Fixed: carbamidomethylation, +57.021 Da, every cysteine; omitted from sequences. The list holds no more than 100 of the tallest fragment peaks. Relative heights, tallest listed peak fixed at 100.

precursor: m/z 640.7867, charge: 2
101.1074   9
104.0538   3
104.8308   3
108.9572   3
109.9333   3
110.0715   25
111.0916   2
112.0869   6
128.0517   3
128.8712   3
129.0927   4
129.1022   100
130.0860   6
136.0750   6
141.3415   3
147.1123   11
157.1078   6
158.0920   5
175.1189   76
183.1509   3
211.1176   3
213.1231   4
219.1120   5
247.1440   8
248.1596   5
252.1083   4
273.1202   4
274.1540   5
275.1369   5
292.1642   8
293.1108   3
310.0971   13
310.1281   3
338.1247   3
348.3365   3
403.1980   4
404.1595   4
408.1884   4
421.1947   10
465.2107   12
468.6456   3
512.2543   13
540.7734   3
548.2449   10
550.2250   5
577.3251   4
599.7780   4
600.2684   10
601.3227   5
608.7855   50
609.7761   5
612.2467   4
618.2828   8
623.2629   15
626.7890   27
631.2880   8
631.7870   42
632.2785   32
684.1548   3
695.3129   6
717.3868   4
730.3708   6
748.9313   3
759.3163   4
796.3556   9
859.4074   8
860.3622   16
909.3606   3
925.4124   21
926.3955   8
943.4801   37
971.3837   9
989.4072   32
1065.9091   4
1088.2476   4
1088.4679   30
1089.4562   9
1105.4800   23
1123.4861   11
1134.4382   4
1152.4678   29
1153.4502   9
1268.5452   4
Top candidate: KYETFM(+15.99)GCTK
Reliability: secure
Modified residues: oxidation on M6 | Formula: C55H85N13O18S2 | Theoretical neutral mass: 1279.5577 Da | Explained intensity: 39% | Bonds covered: 9 of 9 | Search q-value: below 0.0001 | Protein's organism: Marchantia polymorpha | Residues the ladder does not order: none
Assigned peaks: 101.1074 [a1] | 104.0538 [Imm-M] | 129.1022 [y1-18] | 130.0860 [y1-17] | 136.0750 [Imm-Y] | 147.1123 [y1] | 248.1596 [y2] | 274.1540 [b2-18] | 275.1369 [b2-17] | 292.1642 [b2] | 403.1980 [b3-18] | 408.1884 [y3] | 465.2107 [y4] | 548.2449 [y5-64] | 608.7855 [p-64(2+)] | 612.2467 [y5] | 695.3129 [y6-64] | 759.3163 [y6] | 860.3622 [y7] | 971.3837 [y8-18] | 989.4072 [y8] | 1088.4679 [y9-64] | 1152.4678 [y9]

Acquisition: In terms of species, the sample is from Marchantia polymorpha. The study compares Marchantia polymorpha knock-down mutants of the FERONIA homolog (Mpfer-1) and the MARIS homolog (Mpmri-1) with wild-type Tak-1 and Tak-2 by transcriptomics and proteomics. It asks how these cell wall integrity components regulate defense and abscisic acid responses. Cleavage enzyme: trypsin. Fragment spectra were generated by HCD and measured on Q Exactive Plus.